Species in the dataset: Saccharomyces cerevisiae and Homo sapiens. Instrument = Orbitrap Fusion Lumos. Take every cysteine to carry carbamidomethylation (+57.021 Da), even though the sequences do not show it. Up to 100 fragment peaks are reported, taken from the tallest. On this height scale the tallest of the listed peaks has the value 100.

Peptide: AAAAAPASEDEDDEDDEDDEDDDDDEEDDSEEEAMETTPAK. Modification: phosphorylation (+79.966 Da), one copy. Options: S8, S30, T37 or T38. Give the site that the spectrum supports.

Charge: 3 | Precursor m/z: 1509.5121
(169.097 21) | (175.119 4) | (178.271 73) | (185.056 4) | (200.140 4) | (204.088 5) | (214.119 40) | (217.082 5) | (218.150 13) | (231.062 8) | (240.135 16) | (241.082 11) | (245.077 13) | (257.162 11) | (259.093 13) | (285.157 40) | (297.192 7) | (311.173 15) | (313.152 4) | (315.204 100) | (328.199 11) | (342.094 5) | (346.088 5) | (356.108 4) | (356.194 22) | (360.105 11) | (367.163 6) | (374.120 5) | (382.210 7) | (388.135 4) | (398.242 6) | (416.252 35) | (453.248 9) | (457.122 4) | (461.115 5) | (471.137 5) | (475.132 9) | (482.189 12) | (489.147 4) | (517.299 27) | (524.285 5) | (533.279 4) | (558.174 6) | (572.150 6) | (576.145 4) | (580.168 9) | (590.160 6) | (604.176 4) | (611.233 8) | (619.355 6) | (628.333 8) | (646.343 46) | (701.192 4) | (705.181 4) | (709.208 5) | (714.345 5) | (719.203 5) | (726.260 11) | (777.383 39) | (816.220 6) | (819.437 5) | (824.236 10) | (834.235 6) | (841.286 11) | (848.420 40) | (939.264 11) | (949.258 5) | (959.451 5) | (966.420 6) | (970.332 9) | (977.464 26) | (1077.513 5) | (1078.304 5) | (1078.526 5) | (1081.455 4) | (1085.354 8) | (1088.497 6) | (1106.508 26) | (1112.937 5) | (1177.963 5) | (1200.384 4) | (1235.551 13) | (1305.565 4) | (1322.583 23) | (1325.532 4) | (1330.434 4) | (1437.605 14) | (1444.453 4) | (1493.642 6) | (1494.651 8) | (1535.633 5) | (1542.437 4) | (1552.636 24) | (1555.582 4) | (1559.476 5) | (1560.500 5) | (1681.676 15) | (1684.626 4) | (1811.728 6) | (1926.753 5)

site: S8 | peptide: AAAAAPAS(+79.97)EDEDDEDDEDDEDDDDDEEDDSEEEAMETTPAK. The evidence from y12 at 1322.583, y14 at 1552.636 and y15 at 1681.676 fits S8 and not S30. Fits S8, not T37: y6 at 646.343, y7 at 777.383 and y8 at 848.420. The observation of y6 at 646.343, y7 at 777.383 and y8 at 848.420 is consistent with S8 and inconsistent with T38.

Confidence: firm
Fragment ions:
218.15 y2
315.20 y3
416.25 y4
517.30 y5
646.34 y6
777.38 y7
848.42 y8
977.46 y9
1106.51 y10
1235.55 y11
1322.58 y12
1437.61 y13
1552.64 y14
1681.68 y15
214.12 b3
285.16 b4
356.19 b5
453.25 b6
524.29 b7
200.14 y2-H2O
297.19 y3-H2O
398.24 y4-H2O
628.33 y6-H2O
959.45 y9-H2O
1088.50 y10-H2O
1305.57 y12-NH3
966.42 b11-H3PO4
1081.46 b12-H3PO4
1555.58 b16-H3PO4
1684.63 b17-H3PO4
257.16 a4
328.20 a5
169.10 internal AP
217.08 internal SE
231.06 internal DD
240.14 internal AAP
241.08 internal EE-H2O
245.08 internal ED
259.09 internal EE
311.17 internal AAAP
342.09 internal DED-H2O
346.09 internal DDD
356.11 internal EDE-H2O
360.11 internal DED
374.12 internal EDE
388.14 internal EEE
461.12 internal DDDD
475.13 internal DEDD
489.15 internal EDED
580.17 internal PAS(+79.97)ED
709.21 internal PAS(+79.97)EDE